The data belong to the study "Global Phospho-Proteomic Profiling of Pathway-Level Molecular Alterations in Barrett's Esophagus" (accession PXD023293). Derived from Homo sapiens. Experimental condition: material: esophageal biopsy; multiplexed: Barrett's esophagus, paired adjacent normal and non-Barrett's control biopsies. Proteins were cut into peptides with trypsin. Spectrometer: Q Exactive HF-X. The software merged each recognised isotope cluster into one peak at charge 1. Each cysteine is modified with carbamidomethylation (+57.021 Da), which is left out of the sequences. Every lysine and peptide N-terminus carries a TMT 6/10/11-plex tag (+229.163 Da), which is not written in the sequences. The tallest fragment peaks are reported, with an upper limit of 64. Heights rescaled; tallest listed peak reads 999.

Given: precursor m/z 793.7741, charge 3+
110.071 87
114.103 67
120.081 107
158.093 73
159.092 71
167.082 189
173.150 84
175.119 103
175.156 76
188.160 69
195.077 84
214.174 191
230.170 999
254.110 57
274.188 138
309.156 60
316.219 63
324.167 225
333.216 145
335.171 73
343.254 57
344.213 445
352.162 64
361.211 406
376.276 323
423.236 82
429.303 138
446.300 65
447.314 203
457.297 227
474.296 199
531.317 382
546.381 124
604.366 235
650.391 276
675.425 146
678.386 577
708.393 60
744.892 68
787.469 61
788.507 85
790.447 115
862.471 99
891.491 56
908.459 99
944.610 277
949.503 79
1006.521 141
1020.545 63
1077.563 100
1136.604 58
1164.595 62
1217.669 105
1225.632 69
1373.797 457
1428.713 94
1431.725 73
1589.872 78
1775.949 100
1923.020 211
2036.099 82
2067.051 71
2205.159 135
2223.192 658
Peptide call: NIFWTDSNLDRIEVAK
Est. probability: 0.99
PTMs: only the fixed ones; Formula: C102[13C]8H173N25[15N]2O31; Mass error: +0.2 ppm; Cleavages seen: 12 of 15; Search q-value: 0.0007; Protein: Nidogen-1 (NID1, P14543); Protein's organism: Homo sapiens
Fragment ions: 120.081 (immonium F), 159.092 (immonium W), 230.170 (tag ion), 316.219 (a1), 344.213 (b1), 376.276 (y1), 429.303 (a2), 447.314 (y2), 457.297 (b2), 546.381 (y3), 604.366 (b3), 675.425 (y4), 788.507 (y5), 790.447 (b4), 891.491 (b5), 908.459 (b13-H2O++), 944.610 (y6), 1006.521 (b6), 1373.797 (y10), 1589.872 (y12), 1775.949 (y13), 1923.020 (y14), 2036.099 (y15)